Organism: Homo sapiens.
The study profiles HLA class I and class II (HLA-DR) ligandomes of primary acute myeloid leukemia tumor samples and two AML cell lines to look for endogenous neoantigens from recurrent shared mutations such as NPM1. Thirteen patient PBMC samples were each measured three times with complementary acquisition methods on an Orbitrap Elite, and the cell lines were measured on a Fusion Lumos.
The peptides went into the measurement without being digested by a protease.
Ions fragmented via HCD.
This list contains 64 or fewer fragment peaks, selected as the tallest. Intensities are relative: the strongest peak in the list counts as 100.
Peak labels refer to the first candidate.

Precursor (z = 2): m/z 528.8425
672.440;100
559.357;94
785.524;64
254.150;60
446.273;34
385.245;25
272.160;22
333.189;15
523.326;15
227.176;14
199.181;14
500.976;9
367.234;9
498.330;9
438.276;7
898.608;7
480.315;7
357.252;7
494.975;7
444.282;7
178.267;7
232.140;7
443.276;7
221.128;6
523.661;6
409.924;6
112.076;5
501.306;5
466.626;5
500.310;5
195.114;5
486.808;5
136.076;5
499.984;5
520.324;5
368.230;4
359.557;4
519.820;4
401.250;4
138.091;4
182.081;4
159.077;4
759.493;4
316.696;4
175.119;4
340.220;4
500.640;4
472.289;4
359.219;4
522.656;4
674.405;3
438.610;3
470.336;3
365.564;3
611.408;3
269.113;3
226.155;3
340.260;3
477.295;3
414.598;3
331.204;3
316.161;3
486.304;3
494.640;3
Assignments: 672.44 [y6], 559.36 [y5], 785.52 [y7], 254.15 [b3-H2O], 446.27 [y4], 385.25 [b4], 272.16 [b3], 333.19 [y3], 227.18 [internal-IL], 199.18 [internal-IL-CO], 367.23 [b4-H2O], 498.33 [b5], 898.61 [y8], 480.32 [b5-H2O], 357.25 [a4], 232.14 [y2], 520.32 [prec-NH3^2], 159.08 [b2], 175.12 [y1], 470.34 [a5], 611.41 [b6], 340.26 [internal-ILI], 316.16 [y3-NH3]
Sequence: GTILIILTGR (confidence 99%)
Modifications: none; Formula: C48H89N13O13; Theoretical neutral mass: 1055.6703 Da; Backbone bonds with an ion: 8 of 9; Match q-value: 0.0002; Observed mass: 1055.670 Da; Residues whose order the peaks leave open: G1-T2